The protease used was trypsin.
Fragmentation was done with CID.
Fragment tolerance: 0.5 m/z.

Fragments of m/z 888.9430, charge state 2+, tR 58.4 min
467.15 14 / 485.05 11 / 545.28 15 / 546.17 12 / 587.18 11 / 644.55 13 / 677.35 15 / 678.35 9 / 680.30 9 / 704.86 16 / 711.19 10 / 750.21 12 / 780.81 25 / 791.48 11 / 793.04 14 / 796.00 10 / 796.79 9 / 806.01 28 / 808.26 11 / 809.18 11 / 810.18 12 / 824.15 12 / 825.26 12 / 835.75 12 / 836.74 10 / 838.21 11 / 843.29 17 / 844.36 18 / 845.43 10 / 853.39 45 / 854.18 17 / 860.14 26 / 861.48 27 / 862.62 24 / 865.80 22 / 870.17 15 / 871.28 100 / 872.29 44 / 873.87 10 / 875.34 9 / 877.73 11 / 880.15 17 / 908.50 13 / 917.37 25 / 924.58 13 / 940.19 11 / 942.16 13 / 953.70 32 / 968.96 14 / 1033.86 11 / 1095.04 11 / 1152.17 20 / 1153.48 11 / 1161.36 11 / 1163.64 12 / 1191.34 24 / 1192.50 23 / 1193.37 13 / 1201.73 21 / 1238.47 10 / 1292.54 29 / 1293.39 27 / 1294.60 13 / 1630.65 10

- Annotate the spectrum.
  545.28: y5
1161.36: y11
1292.54: y12 +M
853.39: y16²⁺
485.05: b5
1630.65: b16
467.15: b5-H2O
843.29: b8-NH3
917.37: y9 or b9
880.15: precursor-H2O²⁺
1293.39: y12 iso1

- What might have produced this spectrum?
  1. AINSVMDEGSEVGELVK (prob. 90%)

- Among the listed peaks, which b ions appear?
  b5 and b16.

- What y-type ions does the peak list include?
  y5, y11, y12 and y16.